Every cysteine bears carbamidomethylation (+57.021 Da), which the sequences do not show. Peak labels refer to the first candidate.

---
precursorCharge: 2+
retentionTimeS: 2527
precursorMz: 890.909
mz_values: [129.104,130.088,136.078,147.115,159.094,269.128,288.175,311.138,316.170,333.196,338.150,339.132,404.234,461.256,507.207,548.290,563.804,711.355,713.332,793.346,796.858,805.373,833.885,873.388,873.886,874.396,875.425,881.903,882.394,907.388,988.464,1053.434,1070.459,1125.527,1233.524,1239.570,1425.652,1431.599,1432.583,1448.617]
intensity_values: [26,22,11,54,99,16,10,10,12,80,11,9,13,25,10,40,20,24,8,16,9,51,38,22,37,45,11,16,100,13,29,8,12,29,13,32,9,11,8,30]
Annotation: 147.12 is y1 | 333.20 is y2 | 404.23 is y3 | 461.26 is y4 | 548.29 is y5 | 711.36 is y6 | 988.46 is y8 | 1125.53 is y9 | 1239.57 is y10 | 1425.65 is y11 | 713.33 is y11++ | 805.37 is y13++ | 833.89 is y14++ | 269.13 is b3 | 793.35 is b7 | 907.39 is b8 | 1070.46 is b9 | 1233.52 is b10 | 1448.62 is b13 | 129.10 is y1-H2O | 130.09 is y1-NH3 | 316.17 is y2-NH3 | 796.86 is y13-NH3++ | 338.15 is b4-H2O | 339.13 is b4-NH3 | 1053.43 is b9-NH3 | 1431.60 is b13-NH3 | 881.90 is precursor-H2O++ | 882.39 is precursor-NH3++ | 136.08 is immonium Y | 159.09 is immonium W
Best hit: NGPSWNHNYYSGAWK
Reliability: firm
Modified residues: none
Protein: Peptidoglycan hydrolase (RAK27_15350, A0AAW9KA68)
Location: 265-279

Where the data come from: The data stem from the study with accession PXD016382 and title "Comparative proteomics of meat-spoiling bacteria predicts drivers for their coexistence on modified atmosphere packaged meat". Five meat-spoiling bacteria (Brochothrix thermosphacta and four lactic acid bacteria of the genera Carnobacterium and Leuconostoc) were grown in a meat simulation medium under constant aeration with air, 100% N2, 30% CO2/70% O2 or 30% CO2/70% N2. The study asks how oxygen and carbon dioxide reshape each species' proteome, using label-free quantitative proteomics of exponential-phase cells from triplicate cultures. Recorded for this sample: material: bacterial cells; medium: meat simulation medium; time: exponential growth phase. The enzyme used for digestion was trypsin. Instrument: Q Exactive HF-X (fragmentation by HCD).